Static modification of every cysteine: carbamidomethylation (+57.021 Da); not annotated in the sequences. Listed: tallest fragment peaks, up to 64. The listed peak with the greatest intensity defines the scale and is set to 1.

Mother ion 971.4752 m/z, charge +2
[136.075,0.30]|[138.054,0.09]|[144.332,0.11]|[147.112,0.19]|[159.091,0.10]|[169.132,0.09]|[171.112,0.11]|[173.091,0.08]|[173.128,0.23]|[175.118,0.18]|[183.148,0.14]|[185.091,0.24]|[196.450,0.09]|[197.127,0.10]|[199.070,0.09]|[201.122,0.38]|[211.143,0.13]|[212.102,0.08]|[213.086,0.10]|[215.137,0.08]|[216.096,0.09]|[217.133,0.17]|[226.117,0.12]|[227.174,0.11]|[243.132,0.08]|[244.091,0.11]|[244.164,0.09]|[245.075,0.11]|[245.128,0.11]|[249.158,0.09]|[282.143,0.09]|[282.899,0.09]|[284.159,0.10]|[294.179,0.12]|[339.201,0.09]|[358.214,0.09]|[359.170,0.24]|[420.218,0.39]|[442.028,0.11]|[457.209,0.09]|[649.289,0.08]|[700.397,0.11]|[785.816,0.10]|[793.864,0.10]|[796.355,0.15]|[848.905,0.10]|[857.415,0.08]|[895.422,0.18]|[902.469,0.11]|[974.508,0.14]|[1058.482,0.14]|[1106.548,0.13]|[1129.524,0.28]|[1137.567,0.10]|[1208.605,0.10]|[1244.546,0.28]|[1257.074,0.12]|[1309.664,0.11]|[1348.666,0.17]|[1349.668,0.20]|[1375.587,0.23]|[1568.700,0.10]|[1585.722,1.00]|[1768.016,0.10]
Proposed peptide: DLKPLMDAYVFNDGSTR
Probability correct: 0.99
Modifications: none; Precursor error: +2.9 ppm; Intensity explained: 46%; Cleavages seen: 11 of 16; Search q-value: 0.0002; Species: Sparus aurata; Order taken from the database: D1-L2, P4-L5, N12-D13, G14-T16
Marked peaks: Y immonium = 136.075, y1 = 175.118, int PL-CO = 183.148, a2 = 201.122, int PL = 211.143, int LM = 245.128, b3-H2O = 339.201, y4 = 420.218, int PLMD = 457.209, y6 = 649.289, y7 = 796.355, y15-NH3^2+ = 848.905, y15^2+ = 857.415, y8 = 895.422, y9 = 1058.482, y10 = 1129.524, y11 = 1244.546, y12 = 1375.587, y14-NH3 = 1568.700, y14 = 1585.722

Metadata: The sample is from Sparus aurata. Sample conditions: material: skin mucus; treatment: hypoxia. Proteins were proteolysed with trypsin. The measurements were made on Q Exactive.